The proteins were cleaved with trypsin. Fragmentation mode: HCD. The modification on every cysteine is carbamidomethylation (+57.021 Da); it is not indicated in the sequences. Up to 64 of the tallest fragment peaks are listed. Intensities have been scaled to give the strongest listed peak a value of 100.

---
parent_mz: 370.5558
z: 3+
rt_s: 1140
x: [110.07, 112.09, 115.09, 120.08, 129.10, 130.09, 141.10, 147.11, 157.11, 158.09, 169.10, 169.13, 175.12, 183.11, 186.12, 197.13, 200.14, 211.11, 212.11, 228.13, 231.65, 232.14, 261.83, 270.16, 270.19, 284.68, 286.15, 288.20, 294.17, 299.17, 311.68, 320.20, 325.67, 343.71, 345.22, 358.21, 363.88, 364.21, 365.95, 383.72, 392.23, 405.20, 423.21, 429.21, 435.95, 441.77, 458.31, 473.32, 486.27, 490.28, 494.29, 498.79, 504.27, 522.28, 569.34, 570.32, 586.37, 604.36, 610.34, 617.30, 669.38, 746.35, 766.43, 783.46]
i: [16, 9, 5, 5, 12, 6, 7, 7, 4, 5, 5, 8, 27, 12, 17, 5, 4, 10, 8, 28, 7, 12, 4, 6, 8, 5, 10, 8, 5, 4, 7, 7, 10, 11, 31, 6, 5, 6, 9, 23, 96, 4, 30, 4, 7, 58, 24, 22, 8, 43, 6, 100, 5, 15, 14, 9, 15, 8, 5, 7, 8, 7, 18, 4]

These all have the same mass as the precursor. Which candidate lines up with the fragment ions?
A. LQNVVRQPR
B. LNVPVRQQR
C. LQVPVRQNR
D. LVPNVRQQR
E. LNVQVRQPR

B fits best. Matched b and y ions: 2 for A, 8 for B, 2 for C, 4 for D and 6 for E.

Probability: 0.99
Labelled peaks: y1+ 175.12; y4++ 294.17; y5++ 343.71; y6+ 783.46; y6++ 392.23; y6+++ 261.83; y7++ 441.77; y8++ 498.79; b2+ 228.13; y1-H2O+ 157.11; y1-NH3+ 158.09; y2-NH3+ 286.15; y5-NH3+ 669.38; y6-NH3+ 766.43; y6-NH3++ 383.72; y8-NH3++ 490.28; b2-NH3+ 211.11; a2+ 200.14; internal VP-CO 169.13; internal VP 197.13; immonium R-NH3 112.09